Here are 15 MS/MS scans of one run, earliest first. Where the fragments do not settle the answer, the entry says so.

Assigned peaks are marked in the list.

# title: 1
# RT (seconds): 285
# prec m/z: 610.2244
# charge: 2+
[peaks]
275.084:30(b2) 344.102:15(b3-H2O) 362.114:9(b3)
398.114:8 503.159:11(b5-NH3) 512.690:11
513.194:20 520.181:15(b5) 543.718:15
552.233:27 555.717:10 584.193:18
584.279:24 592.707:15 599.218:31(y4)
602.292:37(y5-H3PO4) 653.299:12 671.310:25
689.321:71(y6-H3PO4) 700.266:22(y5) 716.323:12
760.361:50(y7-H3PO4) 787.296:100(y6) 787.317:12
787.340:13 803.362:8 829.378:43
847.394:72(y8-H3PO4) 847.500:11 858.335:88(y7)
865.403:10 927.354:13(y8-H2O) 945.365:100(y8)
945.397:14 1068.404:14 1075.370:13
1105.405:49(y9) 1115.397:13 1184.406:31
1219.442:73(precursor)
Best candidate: NC(+57.02)SASTS(+79.97)QER
Match confidence: probable
Theoretical neutral mass: 1218.4336 Da
Bond coverage: 6 of 9

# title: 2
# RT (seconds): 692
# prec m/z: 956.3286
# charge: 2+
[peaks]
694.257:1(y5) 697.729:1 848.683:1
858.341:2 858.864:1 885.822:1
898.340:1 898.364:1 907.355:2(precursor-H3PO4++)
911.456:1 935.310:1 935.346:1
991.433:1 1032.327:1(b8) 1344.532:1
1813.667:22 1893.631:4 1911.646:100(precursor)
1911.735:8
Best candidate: YVDEENS(+79.97)DGETS(+79.97)NHR
Match confidence: outside chance
Next best: Y(+79.97)VDEENSDGETS(+79.97)NHR - outside chance; YVDEENS(+79.97)DGET(+79.97)SNHR - outside chance; Y(+79.97)VDEENSDGET(+79.97)SNHR - outside chance
Too few site-determining ions to place the modification firmly.

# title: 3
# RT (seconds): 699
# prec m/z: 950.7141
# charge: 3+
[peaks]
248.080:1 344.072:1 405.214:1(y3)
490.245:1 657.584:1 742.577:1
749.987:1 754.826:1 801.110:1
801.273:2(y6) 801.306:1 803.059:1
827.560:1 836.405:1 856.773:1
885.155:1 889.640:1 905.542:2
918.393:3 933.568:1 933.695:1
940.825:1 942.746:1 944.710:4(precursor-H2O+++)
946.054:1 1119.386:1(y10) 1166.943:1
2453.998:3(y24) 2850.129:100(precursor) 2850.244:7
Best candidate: TKS(+79.97)PPASSAASADQHSQSGSSS(+79.97)DNTER
Match confidence: outside chance
Next best: T(+79.97)KSPPASSAASADQHSQSGSSS(+79.97)DNTER - outside chance
Too few site-determining ions to place the modification firmly.

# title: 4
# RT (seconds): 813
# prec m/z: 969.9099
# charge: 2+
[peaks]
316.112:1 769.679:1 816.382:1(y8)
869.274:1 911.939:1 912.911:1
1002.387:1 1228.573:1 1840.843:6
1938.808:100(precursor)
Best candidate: KEEASS(+79.97)PGAGEGPAEEGTR
Match confidence: outside chance
Next best: KEEAS(+79.97)SPGAGEGPAEEGTR - outside chance
Too few site-determining ions to place the modification firmly.

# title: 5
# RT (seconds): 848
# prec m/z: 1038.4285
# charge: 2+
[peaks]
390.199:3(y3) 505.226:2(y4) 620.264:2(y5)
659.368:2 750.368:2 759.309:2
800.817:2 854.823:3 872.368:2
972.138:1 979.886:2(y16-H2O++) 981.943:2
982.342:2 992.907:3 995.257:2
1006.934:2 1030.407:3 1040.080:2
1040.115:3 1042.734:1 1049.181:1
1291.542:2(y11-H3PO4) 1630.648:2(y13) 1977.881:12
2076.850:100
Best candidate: VQAM(+15.99)QISS(+79.97)EKEEDDNEK
Match confidence: uncertain
Next best: VQAM(+15.99)QIS(+79.97)SEKEEDDNEK - uncertain
Too few site-determining ions to place the modification firmly.
From protein: Protein CDV3 homolog (CDV3, Q9UKY7)
Protein's organism: Homo sapiens

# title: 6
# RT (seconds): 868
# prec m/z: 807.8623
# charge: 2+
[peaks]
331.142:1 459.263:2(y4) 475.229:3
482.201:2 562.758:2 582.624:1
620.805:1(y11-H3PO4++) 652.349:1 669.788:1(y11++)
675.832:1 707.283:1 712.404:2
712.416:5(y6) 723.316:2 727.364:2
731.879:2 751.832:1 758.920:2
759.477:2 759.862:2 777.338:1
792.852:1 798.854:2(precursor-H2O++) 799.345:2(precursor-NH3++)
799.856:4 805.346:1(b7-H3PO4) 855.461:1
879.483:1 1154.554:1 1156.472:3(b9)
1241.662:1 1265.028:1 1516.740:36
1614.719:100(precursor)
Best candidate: YISENES(+79.97)PRPSQK
Match confidence: favoured
Next best: YIS(+79.97)ENESPRPSQK - outside chance
Too few site-determining ions to place the modification firmly.
From protein: Ubiquitin carboxyl-terminal hydrolase 1 (USP1, O94782)
Protein's organism: Homo sapiens

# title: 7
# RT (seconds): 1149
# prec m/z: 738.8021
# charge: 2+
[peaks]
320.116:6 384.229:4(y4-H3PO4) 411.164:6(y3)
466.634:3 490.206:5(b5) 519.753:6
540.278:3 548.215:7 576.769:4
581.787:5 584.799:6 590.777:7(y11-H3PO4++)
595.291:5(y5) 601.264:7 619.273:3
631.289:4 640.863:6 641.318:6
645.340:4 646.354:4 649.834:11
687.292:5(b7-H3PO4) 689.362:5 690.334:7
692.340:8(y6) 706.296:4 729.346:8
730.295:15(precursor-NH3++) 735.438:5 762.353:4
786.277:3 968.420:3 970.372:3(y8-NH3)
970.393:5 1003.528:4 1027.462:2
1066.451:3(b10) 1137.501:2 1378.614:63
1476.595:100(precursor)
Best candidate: (-17.03)-QSPGHQS(+79.97)PLAS(+79.97)PK
Match confidence: secure
Theoretical neutral mass: 1475.5847 Da
Bond coverage: 4 of 12
From protein: Zinc finger protein 687 (ZNF687, Q8N1G0)
Protein's organism: Homo sapiens

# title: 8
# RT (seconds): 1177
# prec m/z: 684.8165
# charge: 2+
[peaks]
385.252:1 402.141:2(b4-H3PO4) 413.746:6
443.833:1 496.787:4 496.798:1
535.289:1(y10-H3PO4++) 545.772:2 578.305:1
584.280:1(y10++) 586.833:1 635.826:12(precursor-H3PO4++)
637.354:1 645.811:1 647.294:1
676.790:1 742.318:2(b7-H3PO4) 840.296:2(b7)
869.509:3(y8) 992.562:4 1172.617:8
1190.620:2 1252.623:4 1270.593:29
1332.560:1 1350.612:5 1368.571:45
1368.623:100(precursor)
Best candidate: SNMS(+79.97)PDKPVSVK
Match confidence: probable
Theoretical neutral mass: 1367.6156 Da
Bond coverage: 3 of 11

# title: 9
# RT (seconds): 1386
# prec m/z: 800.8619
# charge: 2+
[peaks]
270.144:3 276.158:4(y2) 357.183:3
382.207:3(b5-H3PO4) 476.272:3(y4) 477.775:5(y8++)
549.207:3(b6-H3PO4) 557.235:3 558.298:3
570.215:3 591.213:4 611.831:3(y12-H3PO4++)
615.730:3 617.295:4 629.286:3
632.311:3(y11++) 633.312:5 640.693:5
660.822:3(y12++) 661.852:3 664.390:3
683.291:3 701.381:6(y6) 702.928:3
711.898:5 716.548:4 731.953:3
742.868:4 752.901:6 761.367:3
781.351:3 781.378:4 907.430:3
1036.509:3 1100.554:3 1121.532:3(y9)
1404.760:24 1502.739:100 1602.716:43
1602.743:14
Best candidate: S(+79.97)IGAAS(+79.97)PRPQSLEK
Match confidence: probable
Theoretical neutral mass: 1599.7059 Da
Bond coverage: 7 of 13
From protein: Histone-lysine N-methyltransferase, H3 lysine-36 specific (NSD1, Q96L73)
Protein's organism: Homo sapiens

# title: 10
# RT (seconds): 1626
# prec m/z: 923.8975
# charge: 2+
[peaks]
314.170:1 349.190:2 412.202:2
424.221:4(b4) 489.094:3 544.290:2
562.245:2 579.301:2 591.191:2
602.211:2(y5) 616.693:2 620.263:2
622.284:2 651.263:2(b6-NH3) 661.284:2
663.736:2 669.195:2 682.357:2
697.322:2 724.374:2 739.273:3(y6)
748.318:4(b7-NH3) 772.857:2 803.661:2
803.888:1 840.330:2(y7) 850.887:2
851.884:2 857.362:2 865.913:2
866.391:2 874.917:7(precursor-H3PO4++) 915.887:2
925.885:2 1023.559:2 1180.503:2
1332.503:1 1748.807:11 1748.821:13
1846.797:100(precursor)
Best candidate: (-17.03)-QQIAEDPELTHS(+79.97)SSNK
Match confidence: outside chance
Next best: (-17.03)-QQIAEDPELTHSSS(+79.97)NK - outside chance; (-17.03)-QQIAEDPELTHSS(+79.97)SNK - outside chance
Too few site-determining ions to place the modification firmly.
From protein: Ras-related protein Rab-23 (RAB23, Q9ULC3)
Protein's organism: Homo sapiens

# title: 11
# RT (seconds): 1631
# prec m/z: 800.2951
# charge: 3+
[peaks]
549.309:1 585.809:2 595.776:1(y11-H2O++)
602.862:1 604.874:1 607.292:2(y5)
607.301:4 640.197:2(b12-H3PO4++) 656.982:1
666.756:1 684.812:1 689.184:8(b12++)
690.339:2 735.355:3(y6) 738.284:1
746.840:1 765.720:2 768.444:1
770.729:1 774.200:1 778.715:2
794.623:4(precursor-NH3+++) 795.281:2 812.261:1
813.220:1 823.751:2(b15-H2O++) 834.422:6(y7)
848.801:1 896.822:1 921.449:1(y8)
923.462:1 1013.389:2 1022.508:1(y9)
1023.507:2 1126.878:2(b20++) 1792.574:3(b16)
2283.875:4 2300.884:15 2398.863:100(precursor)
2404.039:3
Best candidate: YGGDS(+79.97)DHPS(+79.97)DGETSVQPMMTK
Match confidence: favoured
Next best: Y(+79.97)GGDSDHPS(+79.97)DGETSVQPMMTK - outside chance; Y(+79.97)GGDS(+79.97)DHPSDGETSVQPMMTK - outside chance
Too few site-determining ions to place the modification firmly.
From protein: Microprocessor complex subunit DGCR8 (DGCR8, Q8WYQ5)
Protein's organism: Homo sapiens

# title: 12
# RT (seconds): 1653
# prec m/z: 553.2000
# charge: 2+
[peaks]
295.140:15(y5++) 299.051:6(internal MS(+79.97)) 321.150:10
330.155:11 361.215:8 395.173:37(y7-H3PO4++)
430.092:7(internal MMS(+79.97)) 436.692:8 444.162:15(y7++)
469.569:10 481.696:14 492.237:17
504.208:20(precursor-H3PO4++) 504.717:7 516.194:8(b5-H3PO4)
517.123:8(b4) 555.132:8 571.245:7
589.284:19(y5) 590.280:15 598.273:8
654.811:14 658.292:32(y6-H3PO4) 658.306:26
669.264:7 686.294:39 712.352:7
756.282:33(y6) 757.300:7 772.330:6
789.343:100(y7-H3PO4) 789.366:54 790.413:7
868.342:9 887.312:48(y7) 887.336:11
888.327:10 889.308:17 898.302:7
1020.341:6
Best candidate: SMMS(+79.97)PMADR
Match confidence: secure
Theoretical neutral mass: 1104.3803 Da
Bond coverage: 3 of 8
From protein: Protein SON (SON, P18583)
Protein's organism: Homo sapiens

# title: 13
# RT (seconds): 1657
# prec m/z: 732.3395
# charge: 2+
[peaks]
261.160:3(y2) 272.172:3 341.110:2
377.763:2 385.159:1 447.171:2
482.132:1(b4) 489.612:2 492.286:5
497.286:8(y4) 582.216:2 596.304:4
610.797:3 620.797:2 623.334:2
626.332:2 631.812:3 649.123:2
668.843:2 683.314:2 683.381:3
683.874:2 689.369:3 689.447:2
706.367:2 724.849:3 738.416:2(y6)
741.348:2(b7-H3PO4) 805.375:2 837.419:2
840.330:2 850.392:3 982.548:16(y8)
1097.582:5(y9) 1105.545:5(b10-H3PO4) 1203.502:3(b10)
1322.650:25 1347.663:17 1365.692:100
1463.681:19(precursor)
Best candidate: AS(+79.97)QDPFLQHVNK
Match confidence: secure
Theoretical neutral mass: 1462.6606 Da
Bond coverage: 5 of 11
From protein: U3 small nucleolar RNA-associated protein 25 homolog (UTP25, Q68CQ4)
Protein's organism: Homo sapiens

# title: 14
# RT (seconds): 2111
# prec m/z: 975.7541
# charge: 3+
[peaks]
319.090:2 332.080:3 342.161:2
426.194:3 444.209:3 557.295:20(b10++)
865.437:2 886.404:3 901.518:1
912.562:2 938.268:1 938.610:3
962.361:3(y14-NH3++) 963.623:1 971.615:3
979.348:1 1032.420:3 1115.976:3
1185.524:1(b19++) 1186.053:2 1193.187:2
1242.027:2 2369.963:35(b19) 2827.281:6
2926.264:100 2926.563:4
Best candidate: NVDLNSITKQTLY(+79.97)TMEDS(+79.97)RDEHR
Match confidence: outside chance
Next best: NVDLNS(+79.97)ITKQTLYTMEDS(+79.97)RDEHR - outside chance; NVDLNSITKQT(+79.97)LYTMEDS(+79.97)RDEHR - outside chance; NVDLNSITKQTLYT(+79.97)MEDS(+79.97)RDEHR - outside chance
Too few site-determining ions to place the modification firmly.

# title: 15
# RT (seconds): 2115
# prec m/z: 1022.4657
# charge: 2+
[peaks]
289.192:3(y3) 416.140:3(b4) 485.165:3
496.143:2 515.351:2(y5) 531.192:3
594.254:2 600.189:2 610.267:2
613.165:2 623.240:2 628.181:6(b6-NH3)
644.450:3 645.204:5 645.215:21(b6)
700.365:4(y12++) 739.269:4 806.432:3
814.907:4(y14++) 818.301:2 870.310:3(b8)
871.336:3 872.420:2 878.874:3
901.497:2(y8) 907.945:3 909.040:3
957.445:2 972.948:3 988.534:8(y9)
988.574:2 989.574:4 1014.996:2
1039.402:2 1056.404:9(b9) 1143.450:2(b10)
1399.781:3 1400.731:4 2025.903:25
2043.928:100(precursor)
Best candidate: DDANNDPQWSEEQLIAAK
Match confidence: probable
Theoretical neutral mass: 2042.9181 Da
Bond coverage: 7 of 17
From protein: Bifunctional phosphoribosylaminoimidazole carboxylase/phosphoribosylaminoimidazole succinocarboxamide synthetase (PAICS, P22234)
Protein's organism: Homo sapiens

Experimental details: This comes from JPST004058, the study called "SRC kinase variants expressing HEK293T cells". Material from Homo sapiens was analysed. HEK293T cells expressing GFP-fused SRC kinase domain variants were compared with GFP-only control cells. Phosphopeptides were enriched and analysed by phosphoproteomics to study the effects of the variants. Recorded for this sample: strain: HEK293T; material: cell lysate; extract: TiO2 phosphopeptide enrichment; genotype: GFP only (control). Digestion was done with trypsin.